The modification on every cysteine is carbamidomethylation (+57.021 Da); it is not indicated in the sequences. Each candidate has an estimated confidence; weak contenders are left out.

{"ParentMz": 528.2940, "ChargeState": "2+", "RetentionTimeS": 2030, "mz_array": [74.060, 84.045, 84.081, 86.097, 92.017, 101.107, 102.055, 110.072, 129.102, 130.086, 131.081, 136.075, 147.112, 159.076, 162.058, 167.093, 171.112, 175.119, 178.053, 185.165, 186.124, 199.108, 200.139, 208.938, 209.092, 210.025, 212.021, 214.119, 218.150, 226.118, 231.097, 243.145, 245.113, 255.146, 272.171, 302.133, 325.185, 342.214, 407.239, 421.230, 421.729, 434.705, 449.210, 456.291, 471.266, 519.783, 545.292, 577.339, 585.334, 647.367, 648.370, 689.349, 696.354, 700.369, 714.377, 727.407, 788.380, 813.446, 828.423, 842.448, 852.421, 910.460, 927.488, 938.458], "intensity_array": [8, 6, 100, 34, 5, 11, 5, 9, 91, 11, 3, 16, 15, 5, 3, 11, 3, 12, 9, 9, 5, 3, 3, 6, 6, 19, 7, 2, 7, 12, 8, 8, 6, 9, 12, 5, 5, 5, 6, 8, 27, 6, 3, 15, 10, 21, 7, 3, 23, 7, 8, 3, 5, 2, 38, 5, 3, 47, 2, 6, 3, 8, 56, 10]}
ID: KNVEEALPR
How sure: secure
Modified residues: none | Formula: C45H78N14O15 | Calculated monoisotopic mass: 1054.5771 Da | Mass error: -3.5 ppm | Matched intensity: 52% | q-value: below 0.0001 | Source protein: Uncharacterized protein (RAM_00165, A0A9R0NQ29) | Measured neutral mass: 1054.573 Da
Fragment ions: immonium K-NH3 at 84.081, y8 at 927.488, y7 at 813.446, y6 at 714.377, immonium L/I at 86.097, y5 at 585.334, parent-NH3++ at 519.783, y4 at 456.291, b2-NH3 at 226.118, y1 at 175.119, y2 at 272.171, a1 at 101.107, y2-NH3 at 255.146, y8-NH3 at 910.460, b2 at 243.145, immonium E-H2O at 84.045, b3 at 342.214, immonium E at 102.055, b3-NH3 at 325.185

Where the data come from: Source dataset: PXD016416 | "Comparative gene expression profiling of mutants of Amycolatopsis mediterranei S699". Taxonomy: Amycolatopsis mediterranei S699. The peptides result from digestion with trypsin. Acquired on Q Exactive.